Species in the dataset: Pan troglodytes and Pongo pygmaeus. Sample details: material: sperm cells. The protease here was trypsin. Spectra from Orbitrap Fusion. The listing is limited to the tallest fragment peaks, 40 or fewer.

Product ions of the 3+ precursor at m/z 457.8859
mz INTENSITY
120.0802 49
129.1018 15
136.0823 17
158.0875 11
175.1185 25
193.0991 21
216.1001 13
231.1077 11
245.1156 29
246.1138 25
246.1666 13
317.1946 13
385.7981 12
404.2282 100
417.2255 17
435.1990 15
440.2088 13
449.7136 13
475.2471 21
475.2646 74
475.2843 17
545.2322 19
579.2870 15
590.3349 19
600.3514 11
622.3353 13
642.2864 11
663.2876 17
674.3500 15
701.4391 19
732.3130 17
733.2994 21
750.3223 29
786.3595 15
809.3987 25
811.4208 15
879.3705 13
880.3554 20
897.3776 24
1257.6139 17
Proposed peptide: NAAHGPDSFASAAR
Confidence: 99%
Modifications: none
Molecular formula: C57H86N20O20
Calculated mass: 1370.6327 Da
Matched intensity: 50%
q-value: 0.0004
Residues the ladder does not order: A2-D7
Fragment matches: 175.1185 y1 +R | 317.1946 y3 +AA | 404.2282 y4 +S | 475.2646 y5 +A | 622.3353 y6 +F | 1257.6139 y13 | 663.2876 b7 | 750.3223 b8 +S | 897.3776 b9 +F | 732.3130 b8-H2O | 733.2994 b8-NH3 | 879.3705 b9-H2O | 880.3554 b9-NH3 | 120.0802 imm(F)